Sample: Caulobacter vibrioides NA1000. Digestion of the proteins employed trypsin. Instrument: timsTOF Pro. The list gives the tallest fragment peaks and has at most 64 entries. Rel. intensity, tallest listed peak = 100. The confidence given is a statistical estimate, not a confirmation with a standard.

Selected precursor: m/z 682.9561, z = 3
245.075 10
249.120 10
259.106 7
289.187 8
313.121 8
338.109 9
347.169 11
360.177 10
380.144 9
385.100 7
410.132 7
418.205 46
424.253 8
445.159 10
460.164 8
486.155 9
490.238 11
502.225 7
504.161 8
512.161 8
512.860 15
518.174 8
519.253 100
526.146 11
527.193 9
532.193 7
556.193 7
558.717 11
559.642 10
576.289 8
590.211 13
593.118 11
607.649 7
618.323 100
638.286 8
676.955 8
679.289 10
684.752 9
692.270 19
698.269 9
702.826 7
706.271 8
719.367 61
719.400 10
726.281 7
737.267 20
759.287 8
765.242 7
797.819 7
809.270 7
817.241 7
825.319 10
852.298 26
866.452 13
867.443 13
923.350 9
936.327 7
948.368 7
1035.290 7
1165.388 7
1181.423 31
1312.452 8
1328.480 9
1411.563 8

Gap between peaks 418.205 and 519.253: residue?
The step is 101.048; threonine (T) has residue mass 101.048 and matches it.

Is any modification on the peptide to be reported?
Yes, this peptide carries deamidation on N17.

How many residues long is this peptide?
Residue count: 19.

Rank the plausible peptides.
YADNGSEDAEEFTVTAN[Deamidated]GR, 95%

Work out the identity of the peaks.
259.106 = internal-NGS; 347.169 = y3; 418.205 = y4; 445.159 = internal-EDAE; 502.225 = y5-NH3; 519.253 = y5; 590.211 = b6-H2O; 618.323 = y6; 676.955 = prec-H2O+++; 719.367 = y7; 737.267 = b7; 852.298 = b8; 866.452 = y8; 923.350 = b9; 1181.423 = b11; 1328.480 = b12

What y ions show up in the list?
y3, y4, y5, y6, y7 and y8.